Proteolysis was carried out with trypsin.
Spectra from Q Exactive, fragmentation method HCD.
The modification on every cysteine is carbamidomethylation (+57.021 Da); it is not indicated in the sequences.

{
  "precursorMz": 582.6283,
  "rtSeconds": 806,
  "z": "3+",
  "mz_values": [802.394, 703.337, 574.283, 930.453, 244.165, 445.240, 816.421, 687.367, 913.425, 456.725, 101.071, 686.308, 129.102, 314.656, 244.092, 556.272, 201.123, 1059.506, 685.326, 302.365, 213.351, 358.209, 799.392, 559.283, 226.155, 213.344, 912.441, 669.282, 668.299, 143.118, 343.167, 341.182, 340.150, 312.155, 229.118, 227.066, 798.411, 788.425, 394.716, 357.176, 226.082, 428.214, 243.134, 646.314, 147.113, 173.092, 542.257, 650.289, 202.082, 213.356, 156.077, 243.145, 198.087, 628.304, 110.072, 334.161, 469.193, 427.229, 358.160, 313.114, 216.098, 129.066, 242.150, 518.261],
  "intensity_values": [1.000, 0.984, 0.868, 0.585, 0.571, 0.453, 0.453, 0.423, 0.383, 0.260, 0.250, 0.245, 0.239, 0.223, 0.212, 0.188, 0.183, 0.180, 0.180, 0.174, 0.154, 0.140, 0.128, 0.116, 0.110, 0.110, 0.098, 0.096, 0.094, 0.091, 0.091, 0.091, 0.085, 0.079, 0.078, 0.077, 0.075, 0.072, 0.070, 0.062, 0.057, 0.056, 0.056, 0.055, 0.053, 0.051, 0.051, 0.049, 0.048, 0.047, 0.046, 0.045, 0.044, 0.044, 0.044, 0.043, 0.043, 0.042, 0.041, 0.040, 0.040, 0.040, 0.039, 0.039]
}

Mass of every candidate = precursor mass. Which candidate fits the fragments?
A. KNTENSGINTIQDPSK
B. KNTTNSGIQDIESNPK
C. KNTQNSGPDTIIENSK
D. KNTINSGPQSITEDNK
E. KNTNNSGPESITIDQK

B
b and y ion matches: 7 for A, 14 for B, 2 for C, 2 for D and 2 for E.

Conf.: near certain
Fragment ions: 802.394 = y7, 703.337 = b7, 574.283 = y5, 930.453 = y8, 244.165 = y2, 445.240 = b4, 816.421 = b8, 687.367 = y6, 913.425 = y8-NH3, 456.725 = y8-H2O²⁺, 101.071 = Imm-Q, 686.308 = b7-NH3, 129.102 = y1-H2O, 314.656 = b6-H2O²⁺, 244.092 = int(QD), 556.272 = y5-H2O, 201.123 = int(DI-CO), 1059.506 = b10, 685.326 = b7-H2O, 358.209 = y3, 799.392 = b8-NH3, 559.283 = b5, 226.155 = y2-H2O, 912.441 = y8-H2O, 343.167 = b7-H2O²⁺, 341.182 = y3-NH3, 340.150 = int(DIE-H2O), 229.118 = int(DI), 798.411 = b8-H2O, 788.425 = a8, 357.176 = int(IQD), 428.214 = b4-NH3, 243.134 = int(IE), 646.314 = b6, 147.113 = y1, 542.257 = b5-NH3, 202.082 = int(NS), 243.145 = b2, 198.087 = int(NT-H2O), 628.304 = b6-H2O, 427.229 = b4-H2O, 358.160 = int(DIE), 216.098 = int(NT), 242.150 = int(IQ)